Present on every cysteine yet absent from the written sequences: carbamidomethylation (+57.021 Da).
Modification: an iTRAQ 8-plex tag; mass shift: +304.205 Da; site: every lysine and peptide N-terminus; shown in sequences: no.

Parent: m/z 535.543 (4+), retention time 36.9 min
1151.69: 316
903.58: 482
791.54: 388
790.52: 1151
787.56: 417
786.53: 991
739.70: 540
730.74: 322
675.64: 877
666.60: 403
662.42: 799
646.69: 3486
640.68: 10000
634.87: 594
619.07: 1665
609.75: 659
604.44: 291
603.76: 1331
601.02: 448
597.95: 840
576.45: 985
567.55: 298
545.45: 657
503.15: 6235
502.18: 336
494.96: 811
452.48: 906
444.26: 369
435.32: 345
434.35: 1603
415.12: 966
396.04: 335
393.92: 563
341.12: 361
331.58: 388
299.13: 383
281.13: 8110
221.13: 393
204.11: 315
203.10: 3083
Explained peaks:
- y2, 203.10
- y6++, 494.96
- y7++, 545.45
- y8++, 619.07
- y9++, 675.64
- y10++, 739.70
- b1, 434.35
- b3, 662.42
- b4, 790.52
- b5, 903.58
- b5++, 452.48
- b7, 1151.69
- b7++, 576.45
- y9-H2O++, 666.60
- b7-H2O++, 567.55
- b1 13C, 435.32
- b4 13C, 791.54
Peptide call: EVEQLM[Oxidation]TPQKQPS, 0.99
PTMs: oxidation on M6
Formula: C78[13C]14H155N23[15N]2O30S
Share of listed intensity explained: 29%
Cleavages seen: 7 of 12
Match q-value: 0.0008
Measured neutral mass: 2138.143 Da
Order not fixed by the main ion series: V2-E3, P8-Q11, P12-S13

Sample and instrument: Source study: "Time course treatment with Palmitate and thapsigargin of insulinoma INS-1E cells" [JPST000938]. Biological source: Rattus rattus. Experimental condition: material: INS-1E insulinoma cells; strain: INS-1E. Peptides were produced with trypsin as the protease. Spectra were acquired by CID fragmentation; the instrument was LTQ Orbitrap Velos. MS2 resolution: low (0.5 m/z tolerance).